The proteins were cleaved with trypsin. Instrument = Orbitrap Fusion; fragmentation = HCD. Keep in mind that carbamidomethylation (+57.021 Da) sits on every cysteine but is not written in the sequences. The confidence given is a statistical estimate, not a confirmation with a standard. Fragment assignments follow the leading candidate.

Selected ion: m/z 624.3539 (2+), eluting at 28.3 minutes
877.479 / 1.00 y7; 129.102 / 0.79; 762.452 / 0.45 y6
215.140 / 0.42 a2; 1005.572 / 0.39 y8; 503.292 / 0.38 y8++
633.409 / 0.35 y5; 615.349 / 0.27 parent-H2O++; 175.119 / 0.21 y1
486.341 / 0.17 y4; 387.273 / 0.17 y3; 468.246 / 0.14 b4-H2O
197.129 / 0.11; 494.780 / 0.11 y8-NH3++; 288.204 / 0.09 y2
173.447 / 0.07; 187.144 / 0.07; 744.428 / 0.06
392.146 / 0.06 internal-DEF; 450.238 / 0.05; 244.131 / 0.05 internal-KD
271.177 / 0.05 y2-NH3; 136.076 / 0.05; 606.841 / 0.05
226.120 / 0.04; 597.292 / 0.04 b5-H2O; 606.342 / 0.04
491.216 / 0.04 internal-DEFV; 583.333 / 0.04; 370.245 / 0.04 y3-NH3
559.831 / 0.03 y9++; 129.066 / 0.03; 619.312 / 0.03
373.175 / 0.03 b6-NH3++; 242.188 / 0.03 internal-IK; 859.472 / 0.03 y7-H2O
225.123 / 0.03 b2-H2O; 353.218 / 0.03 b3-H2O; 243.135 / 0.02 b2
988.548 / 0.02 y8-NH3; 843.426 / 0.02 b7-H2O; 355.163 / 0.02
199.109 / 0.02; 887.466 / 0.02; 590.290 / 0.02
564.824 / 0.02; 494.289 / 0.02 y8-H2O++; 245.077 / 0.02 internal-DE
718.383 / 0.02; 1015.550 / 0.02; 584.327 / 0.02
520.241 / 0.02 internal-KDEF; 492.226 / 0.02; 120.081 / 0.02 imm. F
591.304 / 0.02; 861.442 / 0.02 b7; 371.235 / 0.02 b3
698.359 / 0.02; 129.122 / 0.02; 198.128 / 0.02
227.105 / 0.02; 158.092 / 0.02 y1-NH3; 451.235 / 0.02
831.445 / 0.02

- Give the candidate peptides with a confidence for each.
  EIKDEFVVLR [0.99]

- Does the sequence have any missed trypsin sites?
  1, C-terminal to K3.

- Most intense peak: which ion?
  What appears at m/z 877.479 is y7, namely the last 7 residues (DEFVVLR), charge 1+.